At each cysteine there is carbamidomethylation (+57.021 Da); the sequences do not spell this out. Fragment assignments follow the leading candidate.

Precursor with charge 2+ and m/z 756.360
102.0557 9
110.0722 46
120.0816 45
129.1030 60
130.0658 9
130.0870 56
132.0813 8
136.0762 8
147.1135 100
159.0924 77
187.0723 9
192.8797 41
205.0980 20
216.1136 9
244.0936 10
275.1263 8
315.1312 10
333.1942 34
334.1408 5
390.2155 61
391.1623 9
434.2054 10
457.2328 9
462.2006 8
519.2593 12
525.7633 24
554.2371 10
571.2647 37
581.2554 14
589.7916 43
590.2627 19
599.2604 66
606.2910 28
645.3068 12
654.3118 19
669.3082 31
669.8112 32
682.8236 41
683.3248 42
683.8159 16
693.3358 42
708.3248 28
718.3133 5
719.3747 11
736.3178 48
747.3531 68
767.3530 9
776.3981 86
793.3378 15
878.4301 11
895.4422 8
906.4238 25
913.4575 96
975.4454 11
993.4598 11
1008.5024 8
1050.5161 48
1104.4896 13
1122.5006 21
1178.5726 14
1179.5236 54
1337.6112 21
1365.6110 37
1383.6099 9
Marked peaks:
ion	m/z
y1	147.11
y2	333.19
y3	390.22
y4	519.26
y5	606.29
y6	719.37
y7	776.40
y8	913.46
y8 2+	457.23
y9	1050.52
y9 2+	525.76
y11	1178.57
y11 2+	589.79
y12 2+	654.31
y13 2+	682.82
b2	205.10
b3	334.14
b4	391.16
b5	462.20
b6	599.26
b7	736.32
b8	793.34
b9	906.42
b10	993.46
b11	1122.50
b12	1179.52
b12 2+	590.26
b13	1365.61
y1-H2O	129.10
y1-NH3	130.09
y8-H2O	895.44
y12-H2O 2+	645.31
b6-H2O	581.26
b7-H2O	718.31
b10-H2O	975.45
b11-H2O	1104.49
a5	434.21
a6	571.26
a7	708.32
a9	878.43
a13	1337.61
precursor-H2O 2+	747.35
internal-GQ[Deamidated]	187.07
internal-GQ[Deamidated]G	244.09
internal-HH	275.13
internal-GQ[Deamidated]GA	315.13
Imm-E	102.06
Imm-H	110.07
Imm-F	120.08
Imm-W	159.09
y13 2+ isotope	683.32
Candidate peptides:
1. FGQ[Deamidated]GAHHGLSEGWK [99%]
Mods: deamidation on Q3
Molecular formula: C68H94N20O20
Calculated mass: 1510.6953 Da
Intensity explained: 87%
Observed mass: 1510.705 Da
Residues whose order the peaks leave open: none

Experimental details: Taxonomy: Homo sapiens. Sample details: material: saliva; clinical group: healthy; fraction: 3. The digesting enzyme was trypsin. The peptide ions were fragmented by HCD.